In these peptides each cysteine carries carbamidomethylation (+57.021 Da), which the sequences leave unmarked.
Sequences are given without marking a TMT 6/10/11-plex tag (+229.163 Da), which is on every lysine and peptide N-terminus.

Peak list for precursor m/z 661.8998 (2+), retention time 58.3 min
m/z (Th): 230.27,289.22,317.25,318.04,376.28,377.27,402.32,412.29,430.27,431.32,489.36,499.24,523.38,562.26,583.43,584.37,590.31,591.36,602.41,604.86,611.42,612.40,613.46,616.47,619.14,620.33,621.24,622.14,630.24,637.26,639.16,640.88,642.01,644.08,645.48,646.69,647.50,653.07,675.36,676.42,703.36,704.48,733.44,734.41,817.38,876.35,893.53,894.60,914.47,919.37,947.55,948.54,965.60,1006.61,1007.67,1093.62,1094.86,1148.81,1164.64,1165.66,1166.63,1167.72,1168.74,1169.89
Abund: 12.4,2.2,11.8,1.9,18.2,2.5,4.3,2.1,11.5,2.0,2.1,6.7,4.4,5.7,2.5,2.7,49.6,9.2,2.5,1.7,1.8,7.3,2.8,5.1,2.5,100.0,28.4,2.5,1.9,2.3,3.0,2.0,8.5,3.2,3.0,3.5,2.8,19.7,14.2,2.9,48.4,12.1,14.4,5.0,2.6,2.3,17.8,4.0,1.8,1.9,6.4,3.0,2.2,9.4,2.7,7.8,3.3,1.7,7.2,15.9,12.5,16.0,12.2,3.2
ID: SLCIPFK
Estimated probability: 0.99
Other contenders: n/a
PTMs: only the fixed ones
Elemental formula: C56[13C]8H105N11[15N]2O14S
Bonds covered: 6 of 6
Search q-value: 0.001
Organism: Homo sapiens
Observed mass: 1321.785 Da
Labelled peaks:
a1	289.22
b1	317.25
y1	376.28
y1+i	377.27
a2	402.32
b2-H2O	412.29
b2	430.27
b2+i	431.32
y2	523.38
a3	562.26
b3	590.31
b3+i	591.36
y3-H2O	602.41
y3	620.33
y3+i	621.24
parent-H2O²⁺	653.07
a4	675.36
b4	703.36
b4+i	704.48
y4	733.44
y4+i	734.41
y5	893.53
y5+i	894.60
b6	947.55
b6+i	948.54
y6	1006.61
y6+i	1007.67

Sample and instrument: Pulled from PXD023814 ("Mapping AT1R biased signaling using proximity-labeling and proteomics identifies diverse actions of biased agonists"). The sample was sourced from Homo sapiens. The sample: material: cells (streptavidin-enriched proximity-labeled proteins); genotype: doxycycline-inducible AT1R-APEX overexpression; extract: biotin-streptavidin enrichment; method: TMT multiplexed labeling, Orbitrap. Digest: trypsin. Note that fragmentation was by CID. Expect fragment mass errors of up to 0.5 m/z.